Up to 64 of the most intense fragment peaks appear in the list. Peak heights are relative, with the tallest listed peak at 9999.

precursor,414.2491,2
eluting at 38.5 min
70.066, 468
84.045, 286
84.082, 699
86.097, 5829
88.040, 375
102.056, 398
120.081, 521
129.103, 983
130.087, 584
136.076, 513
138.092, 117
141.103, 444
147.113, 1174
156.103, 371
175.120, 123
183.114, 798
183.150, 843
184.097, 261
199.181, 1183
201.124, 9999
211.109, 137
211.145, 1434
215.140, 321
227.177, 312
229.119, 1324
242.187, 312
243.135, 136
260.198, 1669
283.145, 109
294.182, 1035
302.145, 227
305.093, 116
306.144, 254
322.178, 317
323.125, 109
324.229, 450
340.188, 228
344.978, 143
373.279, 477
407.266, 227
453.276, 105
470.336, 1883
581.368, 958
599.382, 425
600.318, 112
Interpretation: DLEPLLK
P(correct): 99%
Modified residues: none | Mass error: +4.4 ppm | Explained intensity: 86% | Bond coverage: 5 of 6 | From protein: Peptide hydrolase (SMACR_01126, A0A8S8ZU21) | Protein positions: 104-110 | Species: Sordaria macrospora | Measured neutral mass: 826.484 Da | Order not fixed by the main ion series: D1-L2
What each peak is:
* 70.066 = immonium P
* 84.045 = immonium E-H2O
* 84.082 = immonium K-NH3
* 86.097 = immonium L/I
* 88.040 = a1+
* 102.056 = immonium E
* 129.103 = y1-H2O+
* 130.087 = y1-NH3+
* 147.113 = y1+
* 183.150 = PL-CO internal
* 199.181 = LL-CO internal
* 201.124 = a2+
* 211.109 = b2-H2O+
* 211.145 = PL internal
* 215.140 = LE-CO internal
* 227.177 = LL internal
* 229.119 = b2+
* 242.187 = y2-H2O+
* 243.135 = LE internal
* 260.198 = y2+
* 322.178 = LEP-H2O internal
* 324.229 = PLL internal
* 340.188 = LEP internal
* 373.279 = y3+
* 453.276 = LEPL internal
* 470.336 = y4+
* 581.368 = y5-H2O+
* 599.382 = y5+

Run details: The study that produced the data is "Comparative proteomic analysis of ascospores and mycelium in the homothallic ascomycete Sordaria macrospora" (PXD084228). The analysed material came from Sordaria macrospora. Mycelium (liquid SWG, 4 days) or ascospores (solid SWG, 9-12 days) ground in liquid nitrogen, lysed; 12% SDS-PAGE lanes cut into 6 slices, in-gel digestion, C18 STAGE tips; nanoLC C18 on Q Exactive HF, data-dependent top-10 HCD. The sample: genotype: wild type; medium: SWG medium. Digestion enzyme: trypsin. Instrument: Q Exactive HF, HCD.